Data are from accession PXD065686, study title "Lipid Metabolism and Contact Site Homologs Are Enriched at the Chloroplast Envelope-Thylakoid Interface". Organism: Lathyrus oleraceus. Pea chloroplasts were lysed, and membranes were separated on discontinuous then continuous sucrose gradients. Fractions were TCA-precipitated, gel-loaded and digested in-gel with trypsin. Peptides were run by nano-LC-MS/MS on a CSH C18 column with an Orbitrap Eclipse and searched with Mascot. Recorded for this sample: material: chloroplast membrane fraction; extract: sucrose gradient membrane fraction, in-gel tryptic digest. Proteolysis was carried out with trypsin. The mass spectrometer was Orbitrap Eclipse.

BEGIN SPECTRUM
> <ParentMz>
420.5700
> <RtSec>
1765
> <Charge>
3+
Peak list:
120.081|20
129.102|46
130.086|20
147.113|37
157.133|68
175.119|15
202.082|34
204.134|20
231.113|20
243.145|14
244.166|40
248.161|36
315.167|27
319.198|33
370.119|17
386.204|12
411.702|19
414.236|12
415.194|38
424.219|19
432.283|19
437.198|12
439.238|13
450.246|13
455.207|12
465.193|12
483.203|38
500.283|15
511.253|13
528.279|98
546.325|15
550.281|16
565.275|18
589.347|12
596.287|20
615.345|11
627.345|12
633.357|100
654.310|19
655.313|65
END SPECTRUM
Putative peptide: NKGDLVSNLATK 0.99
PTMs: none | Chemical formula: C53H94N16O19 | Monoisotopic mass: 1258.6881 Da | Mass error: +0.0 ppm | Matched intensity: 55% | Bonds covered: 9 of 11 | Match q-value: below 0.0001 | Taxon: Pisum sativum | Order not shown by the fragments: N1-K2, G3-D4
Peak labels:
- y(6), 633.357
- b(5), 528.279
- y(1)-H2O, 129.102
- b(4), 415.194
- y(1), 147.113
- y(2), 248.161
- int(SN), 202.082
- y(3), 319.198
- int(SNL), 315.167
- y(1)-NH3, 130.086
- y(4), 432.283
- a(5), 500.283
- y(5), 546.325
- b(2), 243.145
- b(5)-NH3, 511.253
- int(KGDL), 414.236
- b(6), 627.345
- int(SNLA), 386.204
- y(6)-H2O, 615.345